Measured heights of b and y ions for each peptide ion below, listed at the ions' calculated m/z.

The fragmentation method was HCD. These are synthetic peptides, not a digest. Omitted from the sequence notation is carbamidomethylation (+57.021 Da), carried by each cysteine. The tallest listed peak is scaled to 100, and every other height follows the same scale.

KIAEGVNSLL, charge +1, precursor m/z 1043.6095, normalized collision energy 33
* 242.186 9 <b2>
* 245.186 8 <y2>
* 313.223 23 <b3>
* 442.266 51 <b4>
* 446.261 7 <y4>
* 499.287 21 <b5>
* 598.356 100 <b6>
* 712.399 44 <b7>
* 731.393 7 <y7>
* 799.431 47 <b8>
* 802.430 7 <y8>
* 912.515 52 <b9>

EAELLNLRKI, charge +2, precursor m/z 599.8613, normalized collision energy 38
* 132.102 10 <y1>
* 201.087 43 <b2>
* 260.197 12 <y2>
* 330.130 29 <b3>
* 378.758 7 <y6^2>
* 416.298 15 <y3>
* 529.382 23 <y4>
* 643.425 93 <y5>
* 756.509 100 <y6>
* 869.593 49 <y7>
* 998.636 30 <y8>
* 1069.673 4 <y9>

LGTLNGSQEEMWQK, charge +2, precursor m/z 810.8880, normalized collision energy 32
* 147.113 35 <y1>
* 171.113 38 <b2>
* 272.160 100 <b3>
* 275.171 35 <y2>
* 461.251 73 <y3>
* 499.287 5 <b5>
* 556.309 5 <b6>
* 592.291 55 <y4>
* 721.334 34 <y5>
* 850.376 37 <y6>
* 978.435 32 <y7>
* 1065.467 39 <y8>
* 1122.488 96 <y9>
* 1236.531 91 <y10>
* 1349.615 17 <y11>

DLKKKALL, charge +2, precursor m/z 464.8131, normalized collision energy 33
* 132.102 29 <y1>
* 229.118 14 <b2>
* 245.186 21 <y2>
* 307.205 4 <b5^2>
* 342.724 6 <b6^2>
* 350.758 51 <y6^2>
* 357.213 3 <b3>
* 399.266 68 <b7^2>
* 407.300 100 <y7^2>
* 444.318 27 <y4>
* 485.308 10 <b4>
* 572.413 72 <y5>
* 613.403 10 <b5>
* 684.440 23 <b6>
* 700.508 65 <y6>
* 797.524 13 <b7>

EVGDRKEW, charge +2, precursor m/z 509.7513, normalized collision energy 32
* 205.097 21 <y1>
* 229.118 6 <b2>
* 309.672 10 <y4^2>
* 343.185 2 <b6^2>
* 395.696 14 <y6^2>
* 407.706 13 <b7^2>
* 445.230 18 <y7^2>
* 462.235 2 <y3>
* 557.268 4 <b5>
* 618.336 9 <y4>
* 685.363 12 <b6>
* 733.363 5 <y5>
* 790.384 100 <y6>
* 814.405 26 <b7>
* 889.453 8 <y7>

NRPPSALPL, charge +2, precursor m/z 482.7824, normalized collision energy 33
* 229.155 100 <y2>
* 271.151 6 <b2>
* 552.289 2 <b5>
* 623.326 29 <b6>
* 736.410 60 <b7>

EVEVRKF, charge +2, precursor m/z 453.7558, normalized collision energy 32
* 166.086 12 <y1>
* 229.118 8 <b2>
* 275.179 5 <y4^2>
* 294.181 5 <y2>
* 339.700 8 <y5^2>
* 371.216 21 <b6^2>
* 389.235 9 <y6^2>
* 450.282 23 <y3>
* 549.351 44 <y4>
* 613.330 3 <b5>
* 678.393 100 <y5>
* 741.425 10 <b6>
* 777.462 8 <y6>

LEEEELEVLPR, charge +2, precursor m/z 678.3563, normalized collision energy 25
* 175.119 5 <y1>
* 243.134 100 <b2>
* 272.172 88 <y2>
* 372.177 30 <b3>
* 385.256 77 <y3>
* 484.324 45 <y4>
* 501.219 22 <b4>
* 557.293 8 <y9^2>
* 613.367 74 <y5>
* 621.814 4 <y10^2>
* 630.262 24 <b5>
* 726.451 58 <y6>
* 743.346 13 <b6>
* 855.493 47 <y7>
* 872.388 13 <b7>
* 971.457 16 <b8>
* 984.536 45 <y8>
* 1084.541 7 <b9>
* 1113.579 87 <y9>
* 1242.621 9 <y10>

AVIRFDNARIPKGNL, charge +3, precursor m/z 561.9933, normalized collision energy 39
* 132.102 12 <y1>
* 171.113 21 <b2>
* 246.145 5 <y2>
* 284.197 2 <b3>
* 408.722 1 <b7^2>
* 431.261 3 <y4>
* 440.298 9 <b4>
* 491.793 3 <y9^2>
* 522.291 100 <b9^2>
* 528.314 9 <y5>
* 549.307 2 <y10^2>
* 578.833 27 <b10^2>
* 587.366 2 <b5>
* 627.359 9 <b11^2>
* 641.398 1 <y6>
* 691.407 39 <b12^2>
* 700.891 4 <y12^2>
* 702.393 46 <b6>
* 719.917 22 <b13^2>
* 757.434 4 <y13^2>
* 776.939 13 <b14^2>
* 816.436 10 <b7>
* 887.473 6 <b8>
* 982.579 1 <y9>
* 1043.574 1 <b9>

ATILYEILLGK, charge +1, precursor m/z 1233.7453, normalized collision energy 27
* 286.176 3 <b3>
* 317.218 6 <y3>
* 399.260 12 <b4>
* 430.302 27 <y4>
* 543.386 21 <y5>
* 562.324 12 <b5>
* 672.429 14 <y6>
* 691.366 59 <b6>
* 804.450 100 <b7>
* 835.492 14 <y7>
* 917.534 92 <b8>
* 948.576 8 <y8>
* 1030.618 33 <b9>
* 1087.640 11 <b10>

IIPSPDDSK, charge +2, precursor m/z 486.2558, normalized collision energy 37
* 147.113 7 <y1>
* 227.175 12 <b2>
* 234.145 33 <y2>
* 281.129 5 <y5^2>
* 349.172 21 <y3>
* 373.172 12 <y7^2>
* 464.199 12 <y4>
* 561.251 100 <y5>
* 648.284 37 <y6>
* 745.336 37 <y7>

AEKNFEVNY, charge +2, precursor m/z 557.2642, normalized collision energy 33
* 182.081 100 <y1>
* 201.087 25 <b2>
* 296.124 55 <y2>
* 329.182 9 <b3>
* 360.172 20 <b6^2>
* 395.193 4 <y3>
* 409.706 3 <b7^2>
* 443.225 24 <b4>
* 590.293 29 <b5>
* 719.336 72 <b6>
* 818.404 35 <b7>
* 913.441 17 <y7>
* 932.447 15 <b8>
* 1042.484 2 <y8>

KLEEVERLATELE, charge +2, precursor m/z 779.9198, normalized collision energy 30
* 148.060 15 <y1>
* 242.186 15 <b2>
* 261.145 31 <y2>
* 371.229 10 <b3>
* 390.187 3 <y3>
* 442.745 2 <b7^2>
* 491.235 6 <y4>
* 499.287 2 <b8^2>
* 500.271 6 <b4>
* 534.806 11 <b9^2>
* 562.272 2 <y5>
* 585.330 16 <b10^2>
* 599.340 6 <b5>
* 649.851 100 <b11^2>
* 675.356 1 <y6>
* 706.393 70 <b12^2>
* 728.383 4 <b6>
* 831.457 10 <y7>
* 884.484 6 <b7>
* 960.500 17 <y8>
* 997.568 7 <b8>
* 1059.568 16 <y9>
* 1068.605 15 <b9>
* 1169.652 5 <b10>
* 1188.611 17 <y10>
* 1298.695 13 <b11>
* 1317.653 30 <y11>
* 1411.779 1 <b12>
* 1430.737 11 <y12>

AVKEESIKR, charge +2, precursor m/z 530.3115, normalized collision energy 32
* 171.113 8 <b2>
* 175.119 21 <y1>
* 303.214 4 <y2>
* 416.298 4 <y3>
* 428.250 7 <b4>
* 445.259 100 <y7^2>
* 494.793 22 <y8^2>
* 503.330 14 <y4>
* 632.373 40 <y5>
* 761.415 77 <y6>
* 889.510 57 <y7>